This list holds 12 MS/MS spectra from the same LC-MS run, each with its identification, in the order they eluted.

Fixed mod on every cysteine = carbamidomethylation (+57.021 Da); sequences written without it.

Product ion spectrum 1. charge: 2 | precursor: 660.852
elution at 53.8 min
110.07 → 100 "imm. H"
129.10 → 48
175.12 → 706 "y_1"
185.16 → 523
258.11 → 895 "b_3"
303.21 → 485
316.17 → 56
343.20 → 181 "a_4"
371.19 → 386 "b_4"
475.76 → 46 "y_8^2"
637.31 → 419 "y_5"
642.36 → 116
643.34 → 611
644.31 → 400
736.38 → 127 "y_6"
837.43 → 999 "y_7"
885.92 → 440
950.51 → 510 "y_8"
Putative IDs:
1. ADALITVSHHTR [very strong, 99%]
Calculated mass: 1319.6946 Da; Source protein: Glycosyl transferase WbpY (wbpY, Q88LX6); Protein's organism: Pseudomonas putida; Measured neutral mass: 1319.689 Da

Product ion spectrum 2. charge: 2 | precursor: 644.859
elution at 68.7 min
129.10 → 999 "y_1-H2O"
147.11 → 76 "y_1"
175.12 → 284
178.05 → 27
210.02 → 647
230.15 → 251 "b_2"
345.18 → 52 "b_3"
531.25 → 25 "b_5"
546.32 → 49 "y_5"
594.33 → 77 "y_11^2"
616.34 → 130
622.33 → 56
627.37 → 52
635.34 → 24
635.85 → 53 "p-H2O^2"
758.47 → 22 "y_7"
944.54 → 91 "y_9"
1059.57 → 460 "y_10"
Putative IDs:
1. TKDGEVIQASLK [very strong, 99%]
Calculated mass: 1287.7034 Da; Source protein: NADH dehydrogenase (ndh, Q88Q70); Protein's organism: Pseudomonas putida; Measured neutral mass: 1287.703 Da

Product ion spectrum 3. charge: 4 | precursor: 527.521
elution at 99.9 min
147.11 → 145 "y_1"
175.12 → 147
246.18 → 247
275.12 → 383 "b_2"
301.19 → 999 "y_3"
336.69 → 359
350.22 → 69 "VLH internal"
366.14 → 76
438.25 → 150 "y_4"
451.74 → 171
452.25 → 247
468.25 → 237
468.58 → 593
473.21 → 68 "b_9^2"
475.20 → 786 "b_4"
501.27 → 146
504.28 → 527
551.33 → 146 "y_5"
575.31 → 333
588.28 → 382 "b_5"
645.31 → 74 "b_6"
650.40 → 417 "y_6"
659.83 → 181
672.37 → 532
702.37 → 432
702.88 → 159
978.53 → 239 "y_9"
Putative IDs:
1. HHEAIGQGDALNDVVLHPGK [very strong, 99%]
Calculated mass: 2106.0606 Da; Source protein: NAD kinase (nadK, Q88LC3); Protein's organism: Pseudomonas putida; Measured neutral mass: 2106.055 Da

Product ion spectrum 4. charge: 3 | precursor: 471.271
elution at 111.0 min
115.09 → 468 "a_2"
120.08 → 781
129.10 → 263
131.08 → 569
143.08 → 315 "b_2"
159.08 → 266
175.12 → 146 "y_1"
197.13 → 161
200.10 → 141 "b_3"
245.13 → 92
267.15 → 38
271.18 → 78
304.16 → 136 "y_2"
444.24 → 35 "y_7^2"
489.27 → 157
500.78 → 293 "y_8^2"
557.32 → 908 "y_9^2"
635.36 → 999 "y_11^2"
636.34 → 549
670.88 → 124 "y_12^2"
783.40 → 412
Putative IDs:
1. AAGVLIALNREER [very strong, 99%]
Calculated mass: 1410.7943 Da; Source protein: Orotate phosphoribosyltransferase (pyrE, Q88C92); Protein's organism: Pseudomonas putida; Measured neutral mass: 1410.791 Da

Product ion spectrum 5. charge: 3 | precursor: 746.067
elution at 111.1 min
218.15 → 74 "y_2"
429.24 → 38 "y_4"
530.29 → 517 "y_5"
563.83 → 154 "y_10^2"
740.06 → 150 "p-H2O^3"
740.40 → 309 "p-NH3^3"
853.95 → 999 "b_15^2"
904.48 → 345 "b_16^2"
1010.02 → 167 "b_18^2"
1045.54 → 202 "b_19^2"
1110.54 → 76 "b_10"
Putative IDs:
1. ETVRPAPTEELRLVDTPNAK [strong, 90%]
Calculated mass: 2235.1859 Da; Source protein: Proline--tRNA ligase (proS, Q88NK2); Protein's organism: Pseudomonas putida; Measured neutral mass: 2235.179 Da

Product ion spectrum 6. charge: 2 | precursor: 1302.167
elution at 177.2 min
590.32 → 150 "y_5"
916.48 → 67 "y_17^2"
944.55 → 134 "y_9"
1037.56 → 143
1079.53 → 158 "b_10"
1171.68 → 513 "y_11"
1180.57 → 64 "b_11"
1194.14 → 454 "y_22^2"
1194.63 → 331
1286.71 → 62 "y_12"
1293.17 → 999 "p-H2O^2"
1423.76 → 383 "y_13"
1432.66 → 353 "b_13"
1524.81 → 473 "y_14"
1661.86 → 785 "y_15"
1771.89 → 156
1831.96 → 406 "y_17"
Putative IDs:
1. SEWQGALGIHTHDNLGLALSNTLR [strong, 90%]
Calculated mass: 2602.3252 Da; Source protein: Aldolase/synthase (PP_1791, Q88LY5); Protein's organism: Pseudomonas putida; Measured neutral mass: 2602.319 Da

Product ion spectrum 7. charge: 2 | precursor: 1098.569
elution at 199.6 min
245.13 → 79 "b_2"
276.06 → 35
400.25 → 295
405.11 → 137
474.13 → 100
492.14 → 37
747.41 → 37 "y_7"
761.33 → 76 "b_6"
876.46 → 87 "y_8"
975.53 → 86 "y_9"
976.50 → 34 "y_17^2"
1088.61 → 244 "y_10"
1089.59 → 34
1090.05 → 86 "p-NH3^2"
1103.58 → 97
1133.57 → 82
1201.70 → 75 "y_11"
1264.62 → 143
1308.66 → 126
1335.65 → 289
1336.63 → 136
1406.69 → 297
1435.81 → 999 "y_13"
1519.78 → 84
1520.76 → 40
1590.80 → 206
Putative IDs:
1. MLMEQQPHLLVEGMLISAR [strong, 90%]
Calculated mass: 2195.1265 Da; Source protein: NADH-quinone oxidoreductase subunit F (nuoF, Q88FH3); Protein's organism: Pseudomonas putida; Measured neutral mass: 2195.123 Da
Another precursor seems to contribute: CDESIALAAMYTANHFPGVK, 2+, precursor 1098.01. Ions: b_2 at 276.06, y_4 at 400.25, b_3 at 405.11, b_4 at 492.14, y_10 at 1133.57, y_11 at 1264.62, y_12 at 1335.65, y_13 at 1406.69, y_15 at 1590.80

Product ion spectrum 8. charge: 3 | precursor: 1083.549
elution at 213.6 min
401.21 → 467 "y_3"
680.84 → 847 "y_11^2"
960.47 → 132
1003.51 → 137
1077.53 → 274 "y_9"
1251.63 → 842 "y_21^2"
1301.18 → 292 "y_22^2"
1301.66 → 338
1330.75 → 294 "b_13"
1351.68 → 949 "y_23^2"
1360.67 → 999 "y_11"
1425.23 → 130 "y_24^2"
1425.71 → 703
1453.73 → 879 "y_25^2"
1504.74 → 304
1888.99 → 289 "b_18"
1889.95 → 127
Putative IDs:
1. AGLTGFTVSNLRIPGFEQPWEQAYGKPER [strong, 90%]
Calculated mass: 3247.6414 Da; Source protein: Phosphoribosylformylglycinamidine synthase (purL, Q88P16); Protein's organism: Pseudomonas putida; Measured neutral mass: 3247.625 Da

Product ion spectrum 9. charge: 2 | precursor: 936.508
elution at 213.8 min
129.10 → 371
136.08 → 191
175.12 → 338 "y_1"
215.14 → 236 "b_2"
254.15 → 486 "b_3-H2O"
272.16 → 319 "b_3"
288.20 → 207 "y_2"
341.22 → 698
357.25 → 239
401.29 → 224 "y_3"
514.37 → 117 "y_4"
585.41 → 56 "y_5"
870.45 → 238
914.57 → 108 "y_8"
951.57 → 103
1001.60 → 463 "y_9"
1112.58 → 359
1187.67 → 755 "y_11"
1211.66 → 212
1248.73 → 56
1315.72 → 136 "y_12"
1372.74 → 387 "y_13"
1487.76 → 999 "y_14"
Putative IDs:
1. ITGLDGQGESSELALLLR [very strong, 99%]
Calculated mass: 1871.0000 Da; Source protein: Protein translocase subunit SecD (secD, A0A7Y7Z8R3); Protein's organism: Pseudomonas putida; Measured neutral mass: 1871.001 Da

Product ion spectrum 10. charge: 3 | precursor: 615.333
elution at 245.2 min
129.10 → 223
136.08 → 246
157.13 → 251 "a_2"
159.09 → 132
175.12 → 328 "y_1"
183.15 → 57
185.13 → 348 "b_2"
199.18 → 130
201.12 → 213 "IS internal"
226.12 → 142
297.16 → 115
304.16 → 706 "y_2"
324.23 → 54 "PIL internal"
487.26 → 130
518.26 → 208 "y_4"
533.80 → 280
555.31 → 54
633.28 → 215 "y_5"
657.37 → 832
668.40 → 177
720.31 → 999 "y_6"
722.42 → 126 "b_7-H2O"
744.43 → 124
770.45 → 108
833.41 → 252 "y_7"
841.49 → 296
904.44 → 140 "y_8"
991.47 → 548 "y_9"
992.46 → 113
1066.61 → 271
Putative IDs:
1. IATPILMISALSDVDER [very strong, 99%]
Calculated mass: 1842.9761 Da; Source protein: DNA-binding response regulator (PP_2907, Q88IU2); Protein's organism: Pseudomonas putida; Measured neutral mass: 1842.977 Da

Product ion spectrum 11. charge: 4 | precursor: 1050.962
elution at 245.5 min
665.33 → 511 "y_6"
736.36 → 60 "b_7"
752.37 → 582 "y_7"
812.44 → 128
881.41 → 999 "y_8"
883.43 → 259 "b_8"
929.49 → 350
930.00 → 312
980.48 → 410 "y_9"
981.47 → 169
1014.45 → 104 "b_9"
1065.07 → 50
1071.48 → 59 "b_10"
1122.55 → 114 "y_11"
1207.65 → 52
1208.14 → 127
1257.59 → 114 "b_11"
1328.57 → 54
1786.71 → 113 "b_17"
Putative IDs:
1. AGEHDLLFMGWAGDNGDPDNFLSPQFSCAAVESGTNFAR [strong, 90%]
Calculated mass: 4199.8378 Da; Source protein: Periplasmic dipeptide transport protein (dppA-IV, Q88C98); Protein's organism: Pseudomonas putida; Measured neutral mass: 4199.819 Da

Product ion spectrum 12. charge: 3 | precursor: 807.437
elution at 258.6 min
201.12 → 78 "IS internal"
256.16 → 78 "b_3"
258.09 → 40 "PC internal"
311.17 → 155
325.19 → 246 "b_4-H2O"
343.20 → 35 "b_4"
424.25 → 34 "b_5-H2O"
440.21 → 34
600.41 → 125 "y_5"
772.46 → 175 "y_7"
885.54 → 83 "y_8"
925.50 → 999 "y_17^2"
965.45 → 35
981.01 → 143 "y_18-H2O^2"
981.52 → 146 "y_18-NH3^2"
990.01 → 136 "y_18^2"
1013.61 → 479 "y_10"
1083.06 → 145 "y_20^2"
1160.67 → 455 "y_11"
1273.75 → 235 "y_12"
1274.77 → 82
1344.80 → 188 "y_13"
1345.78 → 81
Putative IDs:
1. AAISVEPCTFALFGALGDLALRK [very strong, 99%]
Calculated mass: 2419.2934 Da; Source protein: Glucose-6-phosphate 1-dehydrogenase (zwfA, Q88P31); Protein's organism: Pseudomonas putida; Measured neutral mass: 2419.289 Da

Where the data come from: Source species: Pseudomonas putida KT2440. Experimental condition: strain: PaW85 (KT2440 isogenic); material: whole cells; genotype: rluA deletion; medium: M9 glucose + casamino acids; time: mid-log phase. Peptides were produced with trypsin as the protease. MS/MS acquired on LTQ Orbitrap XL.